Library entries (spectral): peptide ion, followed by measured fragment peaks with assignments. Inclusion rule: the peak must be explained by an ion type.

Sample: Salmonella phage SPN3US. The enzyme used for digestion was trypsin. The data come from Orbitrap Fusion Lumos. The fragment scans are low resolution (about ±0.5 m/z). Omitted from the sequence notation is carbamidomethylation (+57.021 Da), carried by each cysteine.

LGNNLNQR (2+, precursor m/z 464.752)
mz 143.08, int 11, ann a2; mz 158.09, int 5, ann y1-NH3;
mz 171.10, int 22, ann b2; mz 175.07, int 30, ann y1;
mz 285.12, int 8, ann b3; mz 303.22, int 21, ann y2;
mz 382.17, int 16, ann b4-NH3; mz 399.24, int 17, ann b4 or y3-H2O;
mz 417.18, int 65, ann y3; mz 418.10, int 5, ann y3 13C;
mz 455.88, int 29, ann p-H2O++; mz 530.23, int 39, ann y4;
mz 627.31, int 8, ann y5-NH3; mz 644.31, int 33, ann y5;
mz 741.35, int 8, ann y6-NH3; mz 758.33, int 32, ann y6;
mz 798.32, int 28, ann y7-NH3; mz 815.35, int 100, ann y7
Confidence: 99%

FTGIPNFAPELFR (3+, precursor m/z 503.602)
mz 120.15, int 60, ann imm F; mz 175.14, int 9, ann y1;
mz 221.12, int 6, ann a2; mz 249.16, int 5, ann b2;
mz 288.15, int 6, ann b3-H2O; mz 306.14, int 6, ann b3;
mz 331.28, int 28, ann y5++; mz 391.26, int 13, ann a4;
mz 419.22, int 11, ann b4; mz 435.28, int 14, ann y3;
mz 516.25, int 3, ann b5; mz 564.26, int 10, ann y4;
mz 630.29, int 24, ann b6; mz 631.39, int 7, ann b6 13C;
mz 644.29, int 5, ann y5-NH3; mz 661.33, int 100, ann y5;
mz 662.33, int 15, ann y5 13C; mz 732.36, int 8, ann y6;
mz 777.33, int 7, ann b7; mz 879.42, int 4, ann y7
Confidence: 99%

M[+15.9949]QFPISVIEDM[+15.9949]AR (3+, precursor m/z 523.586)
mz 120.14, int 51, ann imm F; mz 175.13, int 33, ann y1;
mz 229.15, int 16, ann y2-NH3; mz 276.13, int 43, ann b2;
mz 393.23, int 19, ann y3; mz 401.22, int 44, ann b7-H2O++;
mz 410.16, int 15, ann b7++; mz 423.17, int 91, ann b3;
mz 508.24, int 42, ann y4; mz 509.36, int 16, ann y4 13C;
mz 520.22, int 15, ann b4; mz 633.27, int 19, ann b5;
mz 637.21, int 100, ann y5; mz 638.22, int 23, ann y5 13C;
mz 720.33, int 18, ann b6; mz 750.28, int 59, ann y6
Confidence: 99%

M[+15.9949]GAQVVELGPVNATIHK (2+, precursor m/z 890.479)
mz 110.09, int 22, ann imm H; mz 129.11, int 25, ann y1-H2O;
mz 147.08, int 25, ann y1; mz 187.07, int 40, ann b2-H2O;
mz 205.05, int 42, ann b2; mz 276.14, int 50, ann b3;
mz 284.16, int 31, ann y2; mz 404.18, int 69, ann b4;
mz 475.22, int 28, ann a5; mz 498.22, int 19, ann y4;
mz 503.18, int 53, ann b5; mz 569.27, int 25, ann y5;
mz 683.32, int 21, ann y6; mz 879.42, int 42, ann y8;
mz 881.50, int 38, ann p-H2O++; mz 936.47, int 100, ann y9;
mz 1049.53, int 36, ann y10; mz 1178.57, int 48, ann y11;
mz 1193.52, int 32, ann b12-H2O; mz 1277.59, int 45, ann y12
Confidence: 99%

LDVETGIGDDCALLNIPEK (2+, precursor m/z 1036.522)
mz 147.12, int 13, ann y1; mz 201.12, int 19, ann a2;
mz 229.11, int 25, ann b2; mz 328.21, int 14, ann b3;
mz 373.20, int 100, ann y3; mz 429.25, int 15, ann a4;
mz 457.23, int 11, ann b4; mz 486.21, int 22, ann y4;
mz 587.16, int 28, ann a6 or y10++; mz 600.22, int 18, ann y5;
mz 615.26, int 13, ann b6; mz 700.20, int 10, ann a7;
mz 713.42, int 15, ann y6; mz 1344.51, int 17, ann y12
Confidence: 90%

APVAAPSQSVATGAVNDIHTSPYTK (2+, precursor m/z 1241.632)
mz 141.10, int 18, ann a2; mz 169.11, int 37, ann b2;
mz 240.04, int 12, ann a3; mz 248.05, int 10, ann y2;
mz 250.23, int 7, ann b3-H2O; mz 268.22, int 56, ann b3;
mz 311.22, int 31, ann a4; mz 339.24, int 100, ann b4;
mz 382.20, int 63, ann a5; mz 410.24, int 70, ann b5;
mz 507.29, int 5, ann b6; mz 508.21, int 35, ann y4;
mz 509.26, int 12, ann y4 13C; mz 595.37, int 22, ann y5;
mz 696.20, int 15, ann y6; mz 722.34, int 5, ann b8;
mz 809.44, int 9, ann b9; mz 815.45, int 6, ann y7-H2O;
mz 833.40, int 22, ann y7; mz 891.46, int 6, ann b10-NH3;
mz 908.46, int 6, ann b10; mz 946.39, int 23, ann y8;
mz 947.34, int 13, ann y8 13C; mz 1037.31, int 26, ann y20++;
mz 1072.75, int 6, ann y21++; mz 1108.50, int 12, ann y22++;
mz 1175.50, int 8, ann y10; mz 1403.71, int 6, ann b16-H2O
Confidence: 99%